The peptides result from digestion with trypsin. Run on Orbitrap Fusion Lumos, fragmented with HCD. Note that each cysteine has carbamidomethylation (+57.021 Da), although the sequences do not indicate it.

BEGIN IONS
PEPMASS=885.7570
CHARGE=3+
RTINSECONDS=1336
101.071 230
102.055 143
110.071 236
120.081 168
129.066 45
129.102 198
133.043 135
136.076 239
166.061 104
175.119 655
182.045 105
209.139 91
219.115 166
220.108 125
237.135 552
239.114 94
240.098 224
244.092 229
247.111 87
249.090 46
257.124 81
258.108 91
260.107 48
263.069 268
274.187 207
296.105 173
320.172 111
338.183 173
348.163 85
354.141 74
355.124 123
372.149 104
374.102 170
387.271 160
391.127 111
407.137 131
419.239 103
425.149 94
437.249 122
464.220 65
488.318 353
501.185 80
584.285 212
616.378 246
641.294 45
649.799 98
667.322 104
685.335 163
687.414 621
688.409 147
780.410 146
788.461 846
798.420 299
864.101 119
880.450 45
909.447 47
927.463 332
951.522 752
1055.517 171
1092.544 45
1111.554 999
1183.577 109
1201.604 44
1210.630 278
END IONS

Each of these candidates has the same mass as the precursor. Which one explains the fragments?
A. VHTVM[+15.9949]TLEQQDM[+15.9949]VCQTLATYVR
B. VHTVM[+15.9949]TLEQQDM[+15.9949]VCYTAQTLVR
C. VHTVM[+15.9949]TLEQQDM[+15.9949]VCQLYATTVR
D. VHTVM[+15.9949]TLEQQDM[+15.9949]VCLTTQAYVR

B, which is VHTVM[+15.9949]TLEQQDM[+15.9949]VCYTAQTLVR. Ion matches (b and y): 15 for A, 20 for B, 15 for C and 15 for D.

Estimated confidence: near certain
Fragment annotation:
175.12	y1
274.19	y2
387.27	y3
488.32	y4
616.38	y5
687.41	y6
788.46	y7
951.52	y8
1111.55	y9
1210.63	y10
237.14	b2
338.18	b3
437.25	b4
584.29	b5
685.34	b6
798.42	b7
927.46	b8
1055.52	b9
1183.58	b10
649.80	b11++
320.17	b3-H2O
419.24	b4-H2O
667.32	b6-H2O
780.41	b7-H2O
909.45	b8-H2O
641.29	b11-NH3++
209.14	a2
219.12	internal VM[+15.9949]-CO
239.11	internal HT
240.10	internal EQ-H2O
244.09	internal QD
247.11	internal VM[+15.9949]
249.09	internal M[+15.9949]T
257.12	internal QQ
258.11	internal EQ
260.11	internal VC
263.07	internal DM[+15.9949]
372.15	internal QQD
391.13	internal QDM[+15.9949]
407.14	internal CYT-H2O
425.15	internal CYT
101.07	Imm-Q
102.06	Imm-E
110.07	Imm-H
133.04	Imm-C(cam)
136.08	Imm-Y